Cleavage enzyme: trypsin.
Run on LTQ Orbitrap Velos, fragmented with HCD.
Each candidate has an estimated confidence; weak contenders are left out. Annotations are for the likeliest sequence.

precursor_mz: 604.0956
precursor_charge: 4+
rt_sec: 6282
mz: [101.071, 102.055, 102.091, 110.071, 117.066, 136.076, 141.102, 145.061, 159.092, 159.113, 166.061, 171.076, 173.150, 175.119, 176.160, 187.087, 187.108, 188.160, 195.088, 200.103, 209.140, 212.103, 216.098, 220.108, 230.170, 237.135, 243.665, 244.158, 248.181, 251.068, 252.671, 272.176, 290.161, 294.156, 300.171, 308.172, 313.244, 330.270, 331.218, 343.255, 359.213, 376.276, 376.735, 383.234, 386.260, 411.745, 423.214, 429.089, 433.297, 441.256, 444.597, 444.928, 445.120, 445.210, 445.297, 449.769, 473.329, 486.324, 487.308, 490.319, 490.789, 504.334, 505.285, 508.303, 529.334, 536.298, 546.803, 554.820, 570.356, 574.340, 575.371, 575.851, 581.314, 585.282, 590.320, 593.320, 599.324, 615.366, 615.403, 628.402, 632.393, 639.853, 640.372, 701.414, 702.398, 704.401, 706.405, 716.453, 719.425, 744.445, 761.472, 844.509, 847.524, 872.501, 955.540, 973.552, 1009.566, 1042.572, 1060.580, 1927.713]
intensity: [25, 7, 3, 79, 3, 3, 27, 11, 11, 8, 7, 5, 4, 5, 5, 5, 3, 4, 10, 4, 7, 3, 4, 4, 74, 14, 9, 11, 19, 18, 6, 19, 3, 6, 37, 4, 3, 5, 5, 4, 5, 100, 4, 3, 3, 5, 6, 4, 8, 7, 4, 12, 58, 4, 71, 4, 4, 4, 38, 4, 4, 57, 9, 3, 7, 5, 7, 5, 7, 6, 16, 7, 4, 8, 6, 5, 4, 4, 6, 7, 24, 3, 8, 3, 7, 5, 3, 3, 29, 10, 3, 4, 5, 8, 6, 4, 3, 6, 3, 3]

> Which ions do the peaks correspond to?
y1 +K[+229.1629] = 376.276, y2 +Q = 504.334, y2^2 = 252.671, y3 +A = 575.371, y4 +G = 632.393, y5 +S = 719.425, b2 +LW = 300.171, b4 +VH = 536.298, b5 +G = 593.320, b6 +L = 706.405, b8^2 +SK[+229.1629] = 575.851, b9^2 +E = 640.372, b10^2 +Q = 704.401, y2-18 = 486.324, y2-17 = 487.308, y2-17^2 = 244.158, y4-17 = 615.366, y5-18 = 701.414, y5-17 = 702.398, a2 = 272.176, a4 = 508.303, SG-28 internal = 117.066, SG internal = 145.061, SV-28 internal = 159.113, SV internal = 187.108, HG internal = 195.088, AQ internal = 200.103, VH-28 internal = 209.140, SGA internal = 216.098, VH internal = 237.135, VHG internal = 294.156, HGL internal = 308.172, WVH internal = 423.214, SK[+229.1629] internal = 445.297, SK[+229.1629]E internal = 574.340, GLSK[+229.1629] internal = 615.403, immonium Q = 101.071, immonium E = 102.055, immonium H = 110.071, immonium W = 159.092, cleaved tag = 230.170

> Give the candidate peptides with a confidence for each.
- LWVHGLSK[+229.1629]EQTSVSGAQK[+229.1629]: 99%

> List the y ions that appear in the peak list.
y1, y2, y3, y4 and y5.

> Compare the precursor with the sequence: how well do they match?
Calculated m/z 604.0955 implies an error of +0.1 ppm.

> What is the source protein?
Semenogelin-1 (SEMG1, P04279), residues 166 to 183.

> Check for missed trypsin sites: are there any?
The count is 1, after K8.